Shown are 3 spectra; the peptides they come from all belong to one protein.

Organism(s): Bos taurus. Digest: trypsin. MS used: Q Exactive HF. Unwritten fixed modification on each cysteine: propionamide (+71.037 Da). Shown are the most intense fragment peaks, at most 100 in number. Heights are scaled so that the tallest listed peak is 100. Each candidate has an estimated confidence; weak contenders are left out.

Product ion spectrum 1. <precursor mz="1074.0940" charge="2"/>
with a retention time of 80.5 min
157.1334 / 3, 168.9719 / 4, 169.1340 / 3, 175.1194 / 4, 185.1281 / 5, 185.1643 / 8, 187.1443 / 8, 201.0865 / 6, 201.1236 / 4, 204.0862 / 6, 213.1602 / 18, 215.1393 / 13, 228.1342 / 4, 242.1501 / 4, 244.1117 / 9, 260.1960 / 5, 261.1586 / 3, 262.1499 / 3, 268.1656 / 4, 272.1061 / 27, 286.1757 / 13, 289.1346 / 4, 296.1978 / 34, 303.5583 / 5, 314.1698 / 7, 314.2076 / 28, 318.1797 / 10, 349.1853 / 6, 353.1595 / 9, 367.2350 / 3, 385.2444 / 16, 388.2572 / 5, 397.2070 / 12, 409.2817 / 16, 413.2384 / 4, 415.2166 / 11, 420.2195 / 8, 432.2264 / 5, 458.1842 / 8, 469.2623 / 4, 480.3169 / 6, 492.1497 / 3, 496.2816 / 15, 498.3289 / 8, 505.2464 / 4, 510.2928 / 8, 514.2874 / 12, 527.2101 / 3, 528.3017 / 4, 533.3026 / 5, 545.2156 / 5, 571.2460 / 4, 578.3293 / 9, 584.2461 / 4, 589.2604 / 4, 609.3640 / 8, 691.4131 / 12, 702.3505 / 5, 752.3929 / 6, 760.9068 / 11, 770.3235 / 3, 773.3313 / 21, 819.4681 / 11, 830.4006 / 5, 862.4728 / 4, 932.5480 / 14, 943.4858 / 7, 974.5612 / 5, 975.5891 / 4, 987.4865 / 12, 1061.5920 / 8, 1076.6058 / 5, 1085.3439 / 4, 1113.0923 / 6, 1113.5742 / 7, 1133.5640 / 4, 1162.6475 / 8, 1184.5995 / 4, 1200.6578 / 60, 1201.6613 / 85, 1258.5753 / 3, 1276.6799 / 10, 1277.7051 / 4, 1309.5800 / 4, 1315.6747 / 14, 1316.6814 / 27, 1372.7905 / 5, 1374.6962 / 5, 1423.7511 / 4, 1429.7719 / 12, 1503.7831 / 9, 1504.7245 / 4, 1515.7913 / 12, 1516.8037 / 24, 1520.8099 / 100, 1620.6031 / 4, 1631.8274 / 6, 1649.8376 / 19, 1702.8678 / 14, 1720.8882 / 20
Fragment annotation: {"260.20": "y2", "388.26": "y3", "578.33": "y4", "691.41": "y5", "819.47": "y6", "932.55": "y7", "1061.59": "y8", "1162.65": "y9", "1276.68": "y10", "1423.75": "y11", "1520.81": "y12", "760.91": "y12++", "1649.84": "y13", "1720.89": "y14", "213.16": "b2", "314.21": "b3", "498.33": "b5", "1503.78": "y12-NH3", "752.39": "y12-NH3++", "1631.83": "y13-H2O", "1702.87": "y14-H2O", "296.20": "b3-H2O", "409.28": "b4-H2O", "480.32": "b5-H2O", "609.36": "b6-H2O", "185.16": "a2", "268.17": "internal TIA-H2O", "286.18": "internal TIA", "314.17": "internal IAE", "385.24": "internal VTIA", "415.22": "internal TIAE", "432.23": "internal QLW(kyn)", "589.26": "internal PFNTE"}
Match: IVTIAEPFNTELQLW(kyn)QIK
Estimated confidence: strong

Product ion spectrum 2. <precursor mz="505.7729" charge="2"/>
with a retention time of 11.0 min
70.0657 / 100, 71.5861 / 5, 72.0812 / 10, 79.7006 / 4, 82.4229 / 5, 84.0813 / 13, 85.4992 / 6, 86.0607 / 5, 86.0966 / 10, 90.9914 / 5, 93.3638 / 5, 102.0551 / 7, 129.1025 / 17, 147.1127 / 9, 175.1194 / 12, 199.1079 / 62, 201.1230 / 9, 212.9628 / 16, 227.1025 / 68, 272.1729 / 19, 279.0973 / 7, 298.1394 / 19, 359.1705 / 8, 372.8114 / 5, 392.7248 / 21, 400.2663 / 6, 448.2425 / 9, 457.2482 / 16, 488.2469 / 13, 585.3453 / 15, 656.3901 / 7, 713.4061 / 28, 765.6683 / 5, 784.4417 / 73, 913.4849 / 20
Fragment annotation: {"175.12": "y1", "272.17": "y2", "400.27": "y3", "585.35": "y5", "656.39": "y6", "713.41": "y7", "784.44": "y8", "392.72": "y8++", "913.48": "y9", "457.25": "y9++", "227.10": "b2", "298.14": "b3", "448.24": "y9-H2O++", "199.11": "a2", "70.07": "Imm-P", "84.08": "Imm-K-NH3", "102.06": "Imm-E"}
Match: PEAGAGQKPR
Estimated confidence: very strong

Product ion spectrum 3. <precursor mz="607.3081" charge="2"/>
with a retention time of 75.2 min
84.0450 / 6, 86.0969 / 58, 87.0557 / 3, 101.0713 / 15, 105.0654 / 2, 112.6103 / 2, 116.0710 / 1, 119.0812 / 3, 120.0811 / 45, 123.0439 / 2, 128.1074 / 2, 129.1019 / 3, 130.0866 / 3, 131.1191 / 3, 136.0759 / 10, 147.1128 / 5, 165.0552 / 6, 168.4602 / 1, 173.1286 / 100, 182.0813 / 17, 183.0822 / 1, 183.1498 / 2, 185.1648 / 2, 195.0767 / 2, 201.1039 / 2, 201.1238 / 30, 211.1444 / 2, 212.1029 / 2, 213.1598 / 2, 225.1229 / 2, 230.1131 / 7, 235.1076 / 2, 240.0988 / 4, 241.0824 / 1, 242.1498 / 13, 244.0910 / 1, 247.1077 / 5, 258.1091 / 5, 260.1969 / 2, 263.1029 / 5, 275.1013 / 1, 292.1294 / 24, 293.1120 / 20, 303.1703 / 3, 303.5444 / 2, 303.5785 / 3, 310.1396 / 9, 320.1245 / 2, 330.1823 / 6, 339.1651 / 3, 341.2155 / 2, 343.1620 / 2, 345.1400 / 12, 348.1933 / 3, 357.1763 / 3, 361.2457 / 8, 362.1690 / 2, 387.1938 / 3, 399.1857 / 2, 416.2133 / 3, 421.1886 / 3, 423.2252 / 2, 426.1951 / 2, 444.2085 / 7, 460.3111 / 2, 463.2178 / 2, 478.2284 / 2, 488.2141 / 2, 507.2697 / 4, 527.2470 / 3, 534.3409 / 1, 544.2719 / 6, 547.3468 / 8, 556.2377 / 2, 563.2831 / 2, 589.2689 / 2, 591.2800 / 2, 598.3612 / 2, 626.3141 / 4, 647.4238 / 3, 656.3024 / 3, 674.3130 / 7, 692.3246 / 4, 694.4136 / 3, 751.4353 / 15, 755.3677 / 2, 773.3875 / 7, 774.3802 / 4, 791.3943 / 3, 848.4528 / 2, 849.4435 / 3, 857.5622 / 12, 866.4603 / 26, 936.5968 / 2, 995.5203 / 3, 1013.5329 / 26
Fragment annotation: {"182.08": "y1", "310.14": "y2", "423.23": "y3", "230.11": "b2", "345.14": "b3", "444.21": "b4", "591.28": "b5", "692.32": "b6", "791.39": "b7", "292.13": "y2-H2O", "293.11": "y2-NH3", "212.10": "b2-H2O", "426.20": "b4-H2O", "674.31": "b6-H2O", "773.39": "b7-H2O", "416.21": "a4", "563.28": "a5", "330.18": "internal VFT-H2O", "341.22": "internal VIQ", "343.16": "internal QDV", "348.19": "internal VFT", "362.17": "internal DVF", "463.22": "internal DVFT", "84.05": "Imm-Q-NH3", "86.10": "Imm-L/I", "101.07": "Imm-Q", "120.08": "Imm-F", "136.08": "Imm-Y"}
Match: TQDVFTVIQY
Estimated confidence: very strong

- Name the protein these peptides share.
  Glutamyl aminopeptidase (ENPEP, Q32LQ0).

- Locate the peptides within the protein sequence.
  TQDVFTVIQY (848-857), IVTIAEPFNTELQLWQIK (893-910), PEAGAGQKPR (917-926).

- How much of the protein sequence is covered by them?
  Coverage 4% (38/956 residues).